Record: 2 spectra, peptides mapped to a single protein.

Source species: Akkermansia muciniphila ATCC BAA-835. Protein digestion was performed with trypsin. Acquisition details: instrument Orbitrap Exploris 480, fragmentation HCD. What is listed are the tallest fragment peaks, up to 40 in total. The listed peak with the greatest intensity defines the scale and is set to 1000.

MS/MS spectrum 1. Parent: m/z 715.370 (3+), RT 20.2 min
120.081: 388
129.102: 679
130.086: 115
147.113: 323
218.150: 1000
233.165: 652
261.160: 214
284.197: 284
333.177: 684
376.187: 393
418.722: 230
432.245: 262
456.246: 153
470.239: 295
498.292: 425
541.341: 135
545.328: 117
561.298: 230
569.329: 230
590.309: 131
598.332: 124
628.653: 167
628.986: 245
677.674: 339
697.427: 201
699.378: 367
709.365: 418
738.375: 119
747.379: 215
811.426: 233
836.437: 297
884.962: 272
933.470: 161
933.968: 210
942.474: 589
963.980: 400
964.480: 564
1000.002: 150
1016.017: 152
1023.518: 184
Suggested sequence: LFDFKEKDVWHTKHDAK
Est. probability: 99%
Peak labels:
y1: 147.113
y2: 218.150
y3: 333.177
y4: 470.239
y5: 598.332
y6: 699.378
y7: 836.437
y7++: 418.722
y9++: 561.298
y12++: 747.379
y13++: 811.426
y14++: 884.962
y14+++: 590.309
y15++: 942.474
y15+++: 628.653
y16++: 1016.017
y16+++: 677.674
b2: 261.160
b3: 376.187
b8: 1023.518
b15++: 963.980
y1-H2O: 129.102
y1-NH3: 130.086
y12-H2O++: 738.375
y15-H2O++: 933.470
y15-NH3++: 933.968
a2: 233.165
prec-H2O+++: 709.365
imm(F): 120.081
y15+++ isotope: 628.986
b15++ isotope: 964.480

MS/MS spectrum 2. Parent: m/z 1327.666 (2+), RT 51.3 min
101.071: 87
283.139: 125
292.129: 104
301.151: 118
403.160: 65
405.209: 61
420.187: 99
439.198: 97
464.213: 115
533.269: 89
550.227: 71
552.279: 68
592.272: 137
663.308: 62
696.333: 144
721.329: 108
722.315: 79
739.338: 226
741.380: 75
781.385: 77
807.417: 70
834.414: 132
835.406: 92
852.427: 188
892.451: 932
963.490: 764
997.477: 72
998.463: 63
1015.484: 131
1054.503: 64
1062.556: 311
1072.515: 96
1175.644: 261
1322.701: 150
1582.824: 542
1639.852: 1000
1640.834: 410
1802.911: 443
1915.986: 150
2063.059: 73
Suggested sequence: ATQYQFLYGPYFLVAPVYQETR
Est. probability: 99%
Peak labels:
y3: 405.209
y4: 533.269
y5: 696.333
y7: 892.451
y8: 963.490
y9: 1062.556
y10: 1175.644
y11: 1322.701
y13: 1582.824
y14: 1639.852
y15: 1802.911
y16: 1915.986
y17: 2063.059
b3: 301.151
b4: 464.213
b5: 592.272
b6: 739.338
b7: 852.427
b8: 1015.484
b9: 1072.515
b3-H2O: 283.139
b6-H2O: 721.329
b6-NH3: 722.315
b7-H2O: 834.414
b7-NH3: 835.406
b8-H2O: 997.477
b8-NH3: 998.463
b9-H2O: 1054.503
internal QY: 292.129
internal QYQ: 420.187
internal YQF: 439.198
internal YQFL: 552.279
imm(Q): 101.071

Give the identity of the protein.
Glycoside hydrolase family 31 (Amuc_1008, B2UQU9).

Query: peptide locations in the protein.
ATQYQFLYGPYFLVAPVYQETR (599-620), LFDFKEKDVWHTKHDAK (969-985).

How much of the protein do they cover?
Together they cover 39 out of 1311 residues (3%).